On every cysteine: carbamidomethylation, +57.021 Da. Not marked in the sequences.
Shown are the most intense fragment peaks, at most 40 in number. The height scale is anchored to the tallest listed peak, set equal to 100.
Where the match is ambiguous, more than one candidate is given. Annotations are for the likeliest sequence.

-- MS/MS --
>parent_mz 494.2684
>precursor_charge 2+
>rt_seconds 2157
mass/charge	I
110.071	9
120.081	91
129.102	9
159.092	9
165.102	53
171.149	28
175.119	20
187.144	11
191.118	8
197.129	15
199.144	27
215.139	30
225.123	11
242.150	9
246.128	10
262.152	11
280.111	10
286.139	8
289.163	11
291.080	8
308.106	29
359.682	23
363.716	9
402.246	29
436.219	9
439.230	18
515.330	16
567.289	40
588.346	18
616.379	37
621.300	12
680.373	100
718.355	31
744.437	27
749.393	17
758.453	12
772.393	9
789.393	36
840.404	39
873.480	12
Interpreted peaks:
y1+	175.119
y2+	262.152
y5+	621.300
y6+	718.355
y6++	359.682
y7+	789.393
b2+	199.144
y8-NH3++	436.219
a2+	171.149
Interpretation: VVAPMLDSR (prob. 0.99)
Modified residues: none; Elemental formula: C42H74N12O13S; Calculated monoisotopic mass: 986.5219 Da; Mass error: +0.3 ppm; Share of listed intensity explained: 22%; Taxon: Mus musculus; Order not fixed by the main ion series: M5-D7

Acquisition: Origin (species): Mus musculus. The sample: material: primary myoblasts; genotype: floxed control (Tnf flox); time: 2 days differentiation; extract: cytoplasmic protein fraction. Cleaved with trypsin. Fragmentation by HCD; spectra measured on Orbitrap Exploris 480.